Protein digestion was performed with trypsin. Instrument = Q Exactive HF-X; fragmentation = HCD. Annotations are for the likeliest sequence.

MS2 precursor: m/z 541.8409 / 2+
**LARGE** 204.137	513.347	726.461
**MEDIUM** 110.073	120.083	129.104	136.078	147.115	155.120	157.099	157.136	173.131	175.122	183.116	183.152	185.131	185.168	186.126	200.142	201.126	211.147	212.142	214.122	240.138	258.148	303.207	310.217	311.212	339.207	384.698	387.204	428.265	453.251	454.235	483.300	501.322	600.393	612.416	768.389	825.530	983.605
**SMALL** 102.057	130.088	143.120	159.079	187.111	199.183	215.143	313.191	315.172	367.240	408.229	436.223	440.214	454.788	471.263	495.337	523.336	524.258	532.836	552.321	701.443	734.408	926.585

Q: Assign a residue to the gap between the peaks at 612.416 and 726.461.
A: A residue mass of 114.043, that of asparagine (N), matches the observed gap of 114.045.

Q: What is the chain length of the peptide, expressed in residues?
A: A total of 11 residues.

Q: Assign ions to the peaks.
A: 147.115 y1, 204.137 y2, 303.207 y3, 513.347 y5, 612.416 y6, 726.461 y7, 825.530 y8, 926.585 y9, 983.605 y10, 157.099 b2, 258.148 b3, 471.263 b5, 130.088 y1-NH3, 186.126 y2-H2O, 187.111 y2-NH3, 454.788 y9-H2O++, 483.300 y10-H2O++, 240.138 b3-H2O, 339.207 b4-H2O, 453.251 b5-H2O, 454.235 b5-NH3, 552.321 b6-H2O, 129.104 a2, 532.836 p-H2O++, 159.079 internal-GT, 173.131 internal-TV-CO, 183.116 internal-TV-H2O, 183.152 internal-PL-CO, 201.126 internal-TV, 211.147 internal-PL, 214.122 internal-VN, 310.217 internal-VPL, 313.191 internal-VNV, 315.172 internal-TVN, 367.240 internal-PLVG

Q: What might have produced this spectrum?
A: {"VGTVNVPLVGK": 0.99}

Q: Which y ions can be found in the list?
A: y1, y2, y3, y5, y6, y7, y8, y9 and y10.

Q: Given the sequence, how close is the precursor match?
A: Calculated m/z: 541.8320; error: +16.3 ppm.

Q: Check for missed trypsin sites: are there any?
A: It has none.